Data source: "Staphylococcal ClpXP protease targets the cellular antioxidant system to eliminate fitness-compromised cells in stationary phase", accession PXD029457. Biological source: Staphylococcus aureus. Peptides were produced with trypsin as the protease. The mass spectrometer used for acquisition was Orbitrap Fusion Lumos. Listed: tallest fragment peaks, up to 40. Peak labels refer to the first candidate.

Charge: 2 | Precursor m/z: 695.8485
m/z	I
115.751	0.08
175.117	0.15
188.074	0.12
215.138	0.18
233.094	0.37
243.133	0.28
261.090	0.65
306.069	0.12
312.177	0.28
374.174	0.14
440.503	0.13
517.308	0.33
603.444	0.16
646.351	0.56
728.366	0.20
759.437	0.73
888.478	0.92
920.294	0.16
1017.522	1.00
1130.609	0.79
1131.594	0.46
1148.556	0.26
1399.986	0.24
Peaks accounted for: 175.117 y1, 215.138 internal EL-CO, 233.094 a2, 243.133 internal EL, 261.090 b2, 374.174 b3, 517.308 y4, 646.351 y5, 759.437 y6, 888.478 y7, 1017.522 y8, 1130.609 y9
Putative peptide: MELEEIETQLR
ID confidence: very high, 99%
PTMs: none; Chemical formula: C58H99N15O22S; Mass error: +1.1 ppm; Intensity explained: 74%; Precursor neutral mass: 1389.682 Da